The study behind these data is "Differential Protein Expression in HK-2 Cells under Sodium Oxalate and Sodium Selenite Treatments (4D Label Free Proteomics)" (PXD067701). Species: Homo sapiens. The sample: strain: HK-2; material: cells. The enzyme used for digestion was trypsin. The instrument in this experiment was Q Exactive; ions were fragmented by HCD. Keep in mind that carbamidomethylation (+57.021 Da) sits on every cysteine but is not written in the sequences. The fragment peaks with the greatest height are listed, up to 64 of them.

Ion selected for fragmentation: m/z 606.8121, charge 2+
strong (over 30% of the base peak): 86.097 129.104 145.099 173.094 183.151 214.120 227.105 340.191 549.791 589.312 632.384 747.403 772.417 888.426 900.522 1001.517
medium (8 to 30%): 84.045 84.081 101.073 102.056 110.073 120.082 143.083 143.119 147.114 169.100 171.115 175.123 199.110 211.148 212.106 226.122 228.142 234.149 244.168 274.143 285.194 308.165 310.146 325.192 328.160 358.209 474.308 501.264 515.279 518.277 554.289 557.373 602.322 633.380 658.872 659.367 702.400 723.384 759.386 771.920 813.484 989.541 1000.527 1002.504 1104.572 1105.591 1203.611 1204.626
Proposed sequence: NPIESQWNPK
Confidence in the match: 0.99
Mods: none | Calculated mass: 1211.5935 Da | Explained intensity: 31% | Bond coverage: 7 of 9 | Precursor neutral mass: 1211.610 Da | Termini: one end was not made by the enzyme | Residues the ladder does not order: S5-W7
What each peak is: y1 (147.114) | y2 (244.168) | y3 (358.209) | y6 (759.386) | y7 (888.426) | y8 (1001.517) | y8(2+) (501.264) | y9(2+) (549.791) | b2 (212.106) | b3 (325.192) | y1-18 (129.104) | y5-17(2+) (328.160) | b3-17 (308.165) | internal-PIE (340.191) | imm(E-18) (84.045) | imm(K-17) (84.081) | imm(L/I) (86.097) | imm(Q) (101.073) | imm(E) (102.056)